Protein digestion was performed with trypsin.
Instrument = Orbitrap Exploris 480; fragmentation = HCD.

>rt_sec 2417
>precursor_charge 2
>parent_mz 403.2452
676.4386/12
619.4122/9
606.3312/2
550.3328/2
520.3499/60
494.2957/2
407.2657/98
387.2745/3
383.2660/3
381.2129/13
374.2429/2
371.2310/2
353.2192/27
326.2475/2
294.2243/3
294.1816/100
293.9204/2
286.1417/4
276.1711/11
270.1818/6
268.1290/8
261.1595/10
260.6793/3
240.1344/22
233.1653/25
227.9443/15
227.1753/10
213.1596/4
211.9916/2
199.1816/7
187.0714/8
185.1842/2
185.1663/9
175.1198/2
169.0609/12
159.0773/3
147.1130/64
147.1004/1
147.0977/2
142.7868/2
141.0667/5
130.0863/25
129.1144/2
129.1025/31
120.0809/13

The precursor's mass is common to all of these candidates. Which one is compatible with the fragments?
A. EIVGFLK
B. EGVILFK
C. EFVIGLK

Result: B, EGVILFK. How many b and y ions match? 3 for A, 9 for B and 2 for C.

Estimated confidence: confident
Assignments:
120.0809 → immonium F
129.1025 → y1-H2O
130.0863 → y1-NH3
147.1130 → y1
159.0773 → a2
169.0609 → b2-H2O
185.1663 → int. VI-CO
187.0714 → b2
199.1816 → int. IL-CO
213.1596 → int. VI
227.1753 → int. IL
233.1653 → int. LF-CO
260.6793 → y4++
261.1595 → int. LF
268.1290 → b3-H2O
270.1818 → int. GVI
276.1711 → y2-H2O
286.1417 → b3
294.1816 → y2
374.2429 → int. ILF
381.2129 → b4-H2O
383.2660 → int. GVIL
407.2657 → y3
494.2957 → b5-H2O
520.3499 → y4
619.4122 → y5
676.4386 → y6